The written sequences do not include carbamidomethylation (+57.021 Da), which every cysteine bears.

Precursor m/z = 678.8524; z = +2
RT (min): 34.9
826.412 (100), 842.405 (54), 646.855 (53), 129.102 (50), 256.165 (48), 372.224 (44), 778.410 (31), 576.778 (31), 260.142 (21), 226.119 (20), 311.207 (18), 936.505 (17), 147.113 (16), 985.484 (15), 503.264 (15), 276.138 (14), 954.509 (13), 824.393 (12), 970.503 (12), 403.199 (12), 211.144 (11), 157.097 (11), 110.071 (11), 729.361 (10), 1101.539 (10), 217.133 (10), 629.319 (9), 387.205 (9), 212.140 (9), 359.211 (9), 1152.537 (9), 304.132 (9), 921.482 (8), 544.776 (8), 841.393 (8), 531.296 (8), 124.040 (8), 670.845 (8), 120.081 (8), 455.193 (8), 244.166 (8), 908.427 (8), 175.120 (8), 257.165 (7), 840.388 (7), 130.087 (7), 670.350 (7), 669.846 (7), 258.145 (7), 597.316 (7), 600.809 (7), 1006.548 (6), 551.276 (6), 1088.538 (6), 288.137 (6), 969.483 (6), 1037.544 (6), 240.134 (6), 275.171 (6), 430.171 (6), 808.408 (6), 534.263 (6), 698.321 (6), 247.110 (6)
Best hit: VGVM(ox)KPPEMPQK (99%)
PTMs: oxidation on M4
From protein: Forkhead box protein R2 (FOXR2, Q6PJQ5)
Organism: Homo sapiens
Observed mass: 1355.690 Da
Fragment ions: 826.412: y7, 646.855: parent-CH4SO(2+), 129.102: a2, 256.165: b3, 372.224: y3, 226.119: internal PQ, 936.505: y8-H2O, 147.113: y1, 985.484: b9, 503.264: y4, 276.138: internal M(ox)K, 954.509: y8, 403.199: b4, 157.097: b2, 729.361: y6, 1101.539: y9, 629.319: y11(2+), 304.132: internal GVM(ox), 921.482: b9-CH4SO, 531.296: b5, 455.193: internal PPEM, 130.087: y1-NH3, 670.350: parent-H2O(2+) 13C, 669.846: parent-H2O(2+), 258.145: y2-NH3, 597.316: y11-CH4SO(2+), 600.809: y10(2+), 551.276: y9(2+), 1037.544: y9-CH4SO, 275.171: y2, 808.408: y7-H2O, 247.110: internal VM(ox)

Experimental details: Taxonomy: Homo sapiens. Enzyme: trypsin. Fragmentation type: HCD.